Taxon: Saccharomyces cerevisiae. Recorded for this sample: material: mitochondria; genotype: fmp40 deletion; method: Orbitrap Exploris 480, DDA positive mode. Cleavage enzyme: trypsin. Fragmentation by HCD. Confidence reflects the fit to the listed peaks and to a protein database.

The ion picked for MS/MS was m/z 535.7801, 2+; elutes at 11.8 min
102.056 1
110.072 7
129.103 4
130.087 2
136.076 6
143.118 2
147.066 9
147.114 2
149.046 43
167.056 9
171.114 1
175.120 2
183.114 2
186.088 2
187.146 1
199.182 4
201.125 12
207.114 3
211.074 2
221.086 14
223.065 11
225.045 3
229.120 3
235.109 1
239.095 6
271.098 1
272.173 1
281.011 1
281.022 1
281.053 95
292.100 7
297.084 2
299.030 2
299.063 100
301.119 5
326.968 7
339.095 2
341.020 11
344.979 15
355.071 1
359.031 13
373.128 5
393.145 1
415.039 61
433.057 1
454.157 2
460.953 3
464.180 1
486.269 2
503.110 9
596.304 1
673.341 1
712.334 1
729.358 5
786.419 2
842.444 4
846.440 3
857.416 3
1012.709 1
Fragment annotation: 201.125 a2+ | 110.072 H immonium | 729.358 y6+ | 129.103 y1-H2O+ | 842.444 y7+ | 229.120 b2+ | 147.114 y1+ | 130.087 y1-NH3+ | 486.269 y4+ | 712.334 y6-NH3+ | 102.056 E immonium
Likeliest peptide: DLINEHTTK
Est. probability: 0.90
Alternative assignments: nothing close
PTMs: none; Monoisotopic mass: 1069.5404 Da; Precursor mass error: +4.9 ppm; Share of listed intensity explained: 8%; Backbone bonds with an ion: 4 of 8; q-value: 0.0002; Source protein: Inner membrane assembly complex subunit 17 (INA17, Q02888); Organism: Saccharomyces cerevisiae; Neutral mass: 1069.546 Da